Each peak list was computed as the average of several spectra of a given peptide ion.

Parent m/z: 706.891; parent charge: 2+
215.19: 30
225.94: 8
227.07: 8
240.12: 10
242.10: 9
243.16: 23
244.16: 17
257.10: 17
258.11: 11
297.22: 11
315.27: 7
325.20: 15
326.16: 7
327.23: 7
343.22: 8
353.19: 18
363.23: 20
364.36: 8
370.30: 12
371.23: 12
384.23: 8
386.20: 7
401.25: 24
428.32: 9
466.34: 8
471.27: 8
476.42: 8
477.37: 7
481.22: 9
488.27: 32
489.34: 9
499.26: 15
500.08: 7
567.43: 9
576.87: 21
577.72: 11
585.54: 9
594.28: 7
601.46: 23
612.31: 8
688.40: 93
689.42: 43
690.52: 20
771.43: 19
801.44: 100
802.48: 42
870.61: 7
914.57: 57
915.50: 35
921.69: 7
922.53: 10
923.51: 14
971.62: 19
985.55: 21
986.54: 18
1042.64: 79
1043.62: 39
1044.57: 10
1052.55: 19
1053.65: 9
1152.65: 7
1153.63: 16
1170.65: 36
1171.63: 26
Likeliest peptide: LEQGAILSLSPER
Reliability: secure
Modifications: none | Chemical formula: C61H105N17O21 | Monoisotopic mass: 1411.7671 Da | Matched intensity: 67% | Cleavages seen: 9 of 12 | Stretches of unproven order: L1-E2, P11-R13
Fragment annotation: {"401.25": "y3 +PER", "488.27": "y4 +S", "601.46": "y5 +L", "688.40": "y6 +S", "801.44": "y7 +L", "914.57": "y8 +I", "985.55": "y9 +A", "1042.64": "y10 +G", "1170.65": "y11 +Q", "243.16": "b2 +LE", "371.23": "b3 +Q", "428.32": "b4 +G", "499.26": "b5 +A", "612.31": "b6 +I", "384.23": "y3-NH3", "1152.65": "y11-H2O", "1153.63": "y11-NH3", "353.19": "b3-H2O", "481.22": "b5-H2O", "594.28": "b6-H2O", "215.19": "a2", "343.22": "a3", "471.27": "a5 or y4-NH3", "489.34": "y4 isotope", "689.42": "y6 isotope", "802.48": "y7 isotope", "915.50": "y8 isotope", "1043.62": "y10 isotope", "1171.63": "y11 isotope"}

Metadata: Sample species: Escherichia coli. Fragmentation mode: HCD. Fragment masses are of low resolution, good to about 0.5 m/z.